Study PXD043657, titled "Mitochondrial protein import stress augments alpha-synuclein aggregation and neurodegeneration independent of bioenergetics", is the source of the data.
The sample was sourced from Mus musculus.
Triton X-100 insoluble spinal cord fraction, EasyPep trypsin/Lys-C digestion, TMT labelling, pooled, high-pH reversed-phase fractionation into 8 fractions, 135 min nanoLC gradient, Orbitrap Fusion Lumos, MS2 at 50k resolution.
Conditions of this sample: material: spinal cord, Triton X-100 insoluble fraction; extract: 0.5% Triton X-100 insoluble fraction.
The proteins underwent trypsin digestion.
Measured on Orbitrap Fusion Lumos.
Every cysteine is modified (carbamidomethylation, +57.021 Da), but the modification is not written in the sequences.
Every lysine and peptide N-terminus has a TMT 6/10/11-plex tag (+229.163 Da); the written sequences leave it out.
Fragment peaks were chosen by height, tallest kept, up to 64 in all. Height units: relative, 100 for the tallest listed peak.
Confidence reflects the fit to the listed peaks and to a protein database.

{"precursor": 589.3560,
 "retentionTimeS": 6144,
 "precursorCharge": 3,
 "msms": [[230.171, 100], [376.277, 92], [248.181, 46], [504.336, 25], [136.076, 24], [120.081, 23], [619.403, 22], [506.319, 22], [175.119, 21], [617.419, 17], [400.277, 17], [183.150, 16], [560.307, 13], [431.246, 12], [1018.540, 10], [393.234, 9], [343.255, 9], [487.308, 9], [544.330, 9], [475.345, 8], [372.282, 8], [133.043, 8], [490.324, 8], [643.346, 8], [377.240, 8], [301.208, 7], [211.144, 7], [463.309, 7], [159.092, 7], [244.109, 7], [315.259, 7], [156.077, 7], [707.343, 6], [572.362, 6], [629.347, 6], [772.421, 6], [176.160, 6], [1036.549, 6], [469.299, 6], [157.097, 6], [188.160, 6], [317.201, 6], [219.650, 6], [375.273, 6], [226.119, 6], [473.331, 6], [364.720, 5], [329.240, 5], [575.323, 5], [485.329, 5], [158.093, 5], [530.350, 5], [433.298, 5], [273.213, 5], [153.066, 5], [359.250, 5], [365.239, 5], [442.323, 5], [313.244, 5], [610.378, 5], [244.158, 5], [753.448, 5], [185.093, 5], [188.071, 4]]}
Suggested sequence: YLIQDSSILQK
Confidence: confident
Modified residues: only the fixed ones | Theoretical neutral mass: 1765.0391 Da | Precursor mass error: +4.0 ppm | Bond coverage: 7 of 10 | Source protein: Rapamycin-insensitive companion of mTOR (Rictor, Q6QI06) | Protein positions: 109-119 | Protein's organism: Mus musculus | Order not shown by the fragments: Q4-S7
Assignments: 376.277: y(1), 504.336: y(2), 617.419: y(3), 393.234: b(1), 506.319: b(2), 619.403: b(3), 1036.549: b(7), 359.250: y(1)-NH3, 487.308: y(2)-NH3, 244.158: y(2)-NH3(2+), 1018.540: b(7)-H2O, 365.239: a(1), 136.076: immonium Y, 230.171: tag ion